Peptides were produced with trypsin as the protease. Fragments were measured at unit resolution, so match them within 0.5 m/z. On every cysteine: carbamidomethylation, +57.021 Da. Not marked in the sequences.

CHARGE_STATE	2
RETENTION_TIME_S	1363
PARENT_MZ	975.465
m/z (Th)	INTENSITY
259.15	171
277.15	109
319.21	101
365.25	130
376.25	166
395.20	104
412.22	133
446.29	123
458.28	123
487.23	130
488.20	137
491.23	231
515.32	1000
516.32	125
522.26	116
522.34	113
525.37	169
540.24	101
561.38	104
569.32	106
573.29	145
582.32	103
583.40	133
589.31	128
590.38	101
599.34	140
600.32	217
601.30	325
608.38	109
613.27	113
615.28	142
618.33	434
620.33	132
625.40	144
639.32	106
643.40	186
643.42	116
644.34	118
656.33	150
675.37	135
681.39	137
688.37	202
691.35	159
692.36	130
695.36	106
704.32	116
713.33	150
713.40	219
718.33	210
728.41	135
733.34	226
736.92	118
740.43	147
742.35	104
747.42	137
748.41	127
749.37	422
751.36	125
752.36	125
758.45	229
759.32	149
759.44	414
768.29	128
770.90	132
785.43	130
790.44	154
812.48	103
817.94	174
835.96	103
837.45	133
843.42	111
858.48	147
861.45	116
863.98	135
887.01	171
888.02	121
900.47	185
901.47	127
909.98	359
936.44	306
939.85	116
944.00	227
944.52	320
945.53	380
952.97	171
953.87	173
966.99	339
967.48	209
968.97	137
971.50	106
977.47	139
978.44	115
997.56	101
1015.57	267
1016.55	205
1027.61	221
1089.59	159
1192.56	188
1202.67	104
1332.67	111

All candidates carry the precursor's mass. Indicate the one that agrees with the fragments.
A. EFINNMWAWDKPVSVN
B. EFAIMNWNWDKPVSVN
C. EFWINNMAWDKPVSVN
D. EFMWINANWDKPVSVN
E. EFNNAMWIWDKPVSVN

The answer is A. Matched ions (b and y): 14 for A, 9 for B, 11 for C, 9 for D and 9 for E.

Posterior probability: 99%
Ions assigned:
- b2-H2O, 259.15
- b2, 277.15
- y3, 319.21
- b4-NH3, 487.23
- y5, 515.32
- y5 iso1, 516.32
- b5-H2O, 600.32
- b5-NH3 or y10(2+), 601.30
- b5, 618.33
- y6-H2O, 625.40
- y6, 643.40
- y7-H2O, 740.43
- b6, 749.37
- y7, 758.45
- y14(2+), 837.45
- y8, 944.52
- y9-H2O, 997.56
- y9, 1015.57
- y9 iso1, 1016.55
- b9, 1192.56
- y11, 1332.67